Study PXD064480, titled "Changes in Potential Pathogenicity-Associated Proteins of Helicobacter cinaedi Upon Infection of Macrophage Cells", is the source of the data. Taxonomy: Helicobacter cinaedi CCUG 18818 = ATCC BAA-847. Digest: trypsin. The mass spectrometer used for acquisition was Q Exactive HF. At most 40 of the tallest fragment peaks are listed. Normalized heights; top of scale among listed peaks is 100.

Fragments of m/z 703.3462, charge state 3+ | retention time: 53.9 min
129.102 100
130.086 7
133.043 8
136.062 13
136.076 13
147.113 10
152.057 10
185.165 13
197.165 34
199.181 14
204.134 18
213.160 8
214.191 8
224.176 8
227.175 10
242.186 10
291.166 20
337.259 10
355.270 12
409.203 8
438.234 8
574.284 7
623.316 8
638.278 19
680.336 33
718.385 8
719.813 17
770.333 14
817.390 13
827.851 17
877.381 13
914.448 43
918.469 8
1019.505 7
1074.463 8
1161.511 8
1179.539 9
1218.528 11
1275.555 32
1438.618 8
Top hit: KIIVDTYGGSC[Carbamidomethyl]PHGGGAFSGK
ID confidence: very strong
Could also be: none in contention
Chemical formula: C92H142N26O29S; Theoretical neutral mass: 2107.0157 Da; Matched intensity: 83%; Cleavages seen: 16 of 20; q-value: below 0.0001; Protein match: S-adenosylmethionine synthase (metK, A0AAI8QG96); Residues: 246-266; Protein's organism: Helicobacter cinaedi; Measured neutral mass: 2107.017 Da
Annotation: 147.11 -> y1, 204.13 -> y2, 291.17 -> y3, 438.23 -> y4, 623.32 -> y7, 680.34 -> y8, 817.39 -> y9, 409.20 -> y9^2, 914.45 -> y10, 1161.51 -> y12, 1218.53 -> y13, 1275.56 -> y14, 638.28 -> y14^2, 1438.62 -> y15, 719.81 -> y15^2, 770.33 -> y16^2, 827.85 -> y17^2, 877.38 -> y18^2, 242.19 -> b2, 355.27 -> b3, 129.10 -> y1-H2O, 130.09 -> y1-NH3, 224.18 -> b2-H2O, 337.26 -> b3-H2O, 214.19 -> a2, 185.17 -> internal-IV-CO, 199.18 -> internal-II-CO, 213.16 -> internal-IV, 227.18 -> internal-II, 133.04 -> imm C(cam), 136.08 -> imm Y